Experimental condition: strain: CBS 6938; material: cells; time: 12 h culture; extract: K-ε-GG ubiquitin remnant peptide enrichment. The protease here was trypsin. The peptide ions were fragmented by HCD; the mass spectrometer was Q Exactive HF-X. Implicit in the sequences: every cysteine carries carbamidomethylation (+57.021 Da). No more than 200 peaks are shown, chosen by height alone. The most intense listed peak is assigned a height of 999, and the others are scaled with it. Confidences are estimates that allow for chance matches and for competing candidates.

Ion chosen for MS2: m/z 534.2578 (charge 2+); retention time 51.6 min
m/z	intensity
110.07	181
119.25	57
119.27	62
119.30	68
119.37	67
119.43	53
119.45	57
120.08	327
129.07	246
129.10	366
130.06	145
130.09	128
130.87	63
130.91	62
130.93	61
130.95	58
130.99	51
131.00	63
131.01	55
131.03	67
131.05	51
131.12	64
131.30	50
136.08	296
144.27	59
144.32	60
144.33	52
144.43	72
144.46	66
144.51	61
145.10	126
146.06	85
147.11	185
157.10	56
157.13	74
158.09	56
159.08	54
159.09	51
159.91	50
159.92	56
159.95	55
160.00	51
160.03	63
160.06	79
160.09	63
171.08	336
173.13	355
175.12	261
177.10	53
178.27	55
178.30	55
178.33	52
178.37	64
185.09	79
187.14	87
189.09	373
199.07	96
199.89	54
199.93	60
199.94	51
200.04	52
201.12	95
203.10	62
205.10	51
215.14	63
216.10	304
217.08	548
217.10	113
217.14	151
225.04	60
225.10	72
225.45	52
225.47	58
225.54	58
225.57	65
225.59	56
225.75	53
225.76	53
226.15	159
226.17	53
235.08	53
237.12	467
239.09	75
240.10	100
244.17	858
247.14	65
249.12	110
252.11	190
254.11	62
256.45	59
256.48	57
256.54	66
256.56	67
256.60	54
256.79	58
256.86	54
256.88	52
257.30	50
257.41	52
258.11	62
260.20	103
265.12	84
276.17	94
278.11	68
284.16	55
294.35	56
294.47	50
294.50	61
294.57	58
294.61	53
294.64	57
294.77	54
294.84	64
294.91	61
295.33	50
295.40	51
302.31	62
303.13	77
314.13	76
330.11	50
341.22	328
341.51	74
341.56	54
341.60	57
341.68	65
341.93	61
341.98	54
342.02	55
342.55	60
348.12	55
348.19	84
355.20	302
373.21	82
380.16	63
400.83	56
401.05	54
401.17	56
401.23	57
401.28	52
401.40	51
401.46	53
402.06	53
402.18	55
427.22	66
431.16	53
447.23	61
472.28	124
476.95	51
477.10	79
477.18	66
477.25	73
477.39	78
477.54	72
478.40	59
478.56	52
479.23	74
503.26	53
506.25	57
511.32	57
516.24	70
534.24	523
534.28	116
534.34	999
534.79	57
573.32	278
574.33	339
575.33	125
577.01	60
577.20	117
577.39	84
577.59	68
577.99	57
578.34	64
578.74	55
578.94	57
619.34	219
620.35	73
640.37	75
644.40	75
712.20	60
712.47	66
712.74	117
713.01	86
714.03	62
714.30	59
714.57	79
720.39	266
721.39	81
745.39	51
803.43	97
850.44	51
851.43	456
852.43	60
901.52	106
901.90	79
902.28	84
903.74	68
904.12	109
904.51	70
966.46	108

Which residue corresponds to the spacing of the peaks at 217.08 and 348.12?
The difference is 131.04, which corresponds to methionine (M), residue mass 131.04.

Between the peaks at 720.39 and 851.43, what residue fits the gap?
The spacing of 131.04 matches methionine (M), whose residue mass is 131.04.

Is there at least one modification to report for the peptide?
No, nothing to report.

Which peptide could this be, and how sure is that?
#1 TDMTFVEPK | 99%

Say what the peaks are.
120.08 immonium F
129.10 y1-H2O
130.09 y1-NH3
147.11 y1
189.09 a2
199.07 b2-H2O
217.08 b2
226.15 y2-H2O
244.17 y2
330.11 b3-H2O
348.12 b3
348.19 TFV internal
355.20 y3-H2O
373.21 y3
380.16 MTF internal
431.16 b4-H2O
472.28 y4
479.23 MTFV internal
619.34 y5
620.35 y5 13C
720.39 y6
721.39 y6 13C
851.43 y7
852.43 y7 13C
966.46 y8

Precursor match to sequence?
Error +0.5 ppm vs. calculated m/z 534.2575.